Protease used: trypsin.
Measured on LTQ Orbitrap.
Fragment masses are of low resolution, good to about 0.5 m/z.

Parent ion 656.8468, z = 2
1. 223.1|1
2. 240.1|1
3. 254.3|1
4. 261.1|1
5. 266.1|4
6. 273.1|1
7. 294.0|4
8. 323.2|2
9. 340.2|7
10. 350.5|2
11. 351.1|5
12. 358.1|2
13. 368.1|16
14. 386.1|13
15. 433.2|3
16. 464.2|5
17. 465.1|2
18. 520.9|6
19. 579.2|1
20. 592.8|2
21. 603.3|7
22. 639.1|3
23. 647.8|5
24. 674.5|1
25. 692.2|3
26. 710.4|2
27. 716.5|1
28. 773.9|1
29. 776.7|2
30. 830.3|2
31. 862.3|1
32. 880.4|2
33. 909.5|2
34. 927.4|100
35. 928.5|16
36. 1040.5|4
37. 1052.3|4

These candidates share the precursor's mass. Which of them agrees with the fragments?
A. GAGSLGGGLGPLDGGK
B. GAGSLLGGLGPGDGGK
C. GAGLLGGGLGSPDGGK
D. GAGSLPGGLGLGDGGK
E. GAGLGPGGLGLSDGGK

Which one? D, GAGSLPGGLGLGDGGK.

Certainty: 0.99
Annotated peaks: 261.1 = y_3 | 368.1 = b_5-H2O | 386.1 = b_5 | 433.2 = y_5 | 464.2 = y_11++ | 520.9 = y_12++ | 579.2 = b_8-H2O | 603.3 = y_7 | 647.8 = prec-H2O++ | 692.2 = b_9-H2O | 710.4 = b_9 | 830.3 = y_10 | 880.4 = b_11 | 927.4 = y_11 | 928.5 = y_11 isotope | 1040.5 = y_12 | 1052.3 = b_13